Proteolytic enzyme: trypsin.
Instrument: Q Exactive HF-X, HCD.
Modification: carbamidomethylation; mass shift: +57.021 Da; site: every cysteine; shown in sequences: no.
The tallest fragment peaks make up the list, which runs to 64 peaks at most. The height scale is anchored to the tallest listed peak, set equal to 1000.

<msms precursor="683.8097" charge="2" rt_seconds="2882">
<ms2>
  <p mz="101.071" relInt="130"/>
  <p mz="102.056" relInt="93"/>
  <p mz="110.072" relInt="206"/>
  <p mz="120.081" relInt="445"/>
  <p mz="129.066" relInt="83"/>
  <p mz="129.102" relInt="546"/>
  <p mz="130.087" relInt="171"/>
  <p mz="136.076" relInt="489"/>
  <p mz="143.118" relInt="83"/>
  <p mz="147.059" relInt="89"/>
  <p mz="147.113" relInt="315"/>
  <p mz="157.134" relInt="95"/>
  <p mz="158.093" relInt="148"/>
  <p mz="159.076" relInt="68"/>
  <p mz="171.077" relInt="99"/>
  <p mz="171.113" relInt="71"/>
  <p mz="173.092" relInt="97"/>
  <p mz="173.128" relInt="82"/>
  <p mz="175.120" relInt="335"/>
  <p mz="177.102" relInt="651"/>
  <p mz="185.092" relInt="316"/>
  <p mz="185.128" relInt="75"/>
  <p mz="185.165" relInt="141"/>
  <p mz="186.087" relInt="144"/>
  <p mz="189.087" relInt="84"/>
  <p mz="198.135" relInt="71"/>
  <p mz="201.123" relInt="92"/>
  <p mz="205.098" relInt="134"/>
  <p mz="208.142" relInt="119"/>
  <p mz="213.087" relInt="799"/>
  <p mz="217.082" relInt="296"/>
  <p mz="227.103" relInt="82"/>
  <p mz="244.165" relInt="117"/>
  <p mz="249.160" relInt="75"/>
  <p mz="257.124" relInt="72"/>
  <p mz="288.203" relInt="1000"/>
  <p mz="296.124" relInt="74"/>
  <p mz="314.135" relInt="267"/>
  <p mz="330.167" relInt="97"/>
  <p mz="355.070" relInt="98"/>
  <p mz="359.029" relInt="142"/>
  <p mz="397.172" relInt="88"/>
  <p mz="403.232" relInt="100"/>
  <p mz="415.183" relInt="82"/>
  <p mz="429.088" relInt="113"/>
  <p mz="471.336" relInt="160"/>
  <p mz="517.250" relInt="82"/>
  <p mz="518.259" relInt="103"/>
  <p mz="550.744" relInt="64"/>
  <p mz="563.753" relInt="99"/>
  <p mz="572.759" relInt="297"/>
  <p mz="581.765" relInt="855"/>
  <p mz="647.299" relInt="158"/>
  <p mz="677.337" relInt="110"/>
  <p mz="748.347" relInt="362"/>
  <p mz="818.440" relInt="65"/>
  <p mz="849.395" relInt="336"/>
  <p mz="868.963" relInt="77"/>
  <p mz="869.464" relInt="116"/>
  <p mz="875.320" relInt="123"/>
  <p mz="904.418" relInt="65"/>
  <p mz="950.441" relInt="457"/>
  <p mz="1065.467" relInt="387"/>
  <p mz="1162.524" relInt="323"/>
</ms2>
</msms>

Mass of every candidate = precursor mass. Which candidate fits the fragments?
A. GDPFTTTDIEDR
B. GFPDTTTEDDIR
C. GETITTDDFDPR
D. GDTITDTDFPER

Answer: B

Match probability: 99%
Interpreted peaks: 102.056 E immonium; 120.081 F immonium; 158.093 y1-NH3; 175.120 y1; 177.102 a2; 185.092 int. PD-CO; 189.087 int. DT-CO; 205.098 b2; 213.087 int. PD; 217.082 int. DT; 288.203 y2; 296.124 int. PDT-H2O; 314.135 int. PDT; 403.232 y3; 415.183 int. PDTT; 518.259 y4; 572.759 y10-H2O++; 581.765 y10++; 647.299 y5; 748.347 y6; 849.395 y7; 950.441 y8; 1065.467 y9; 1162.524 y10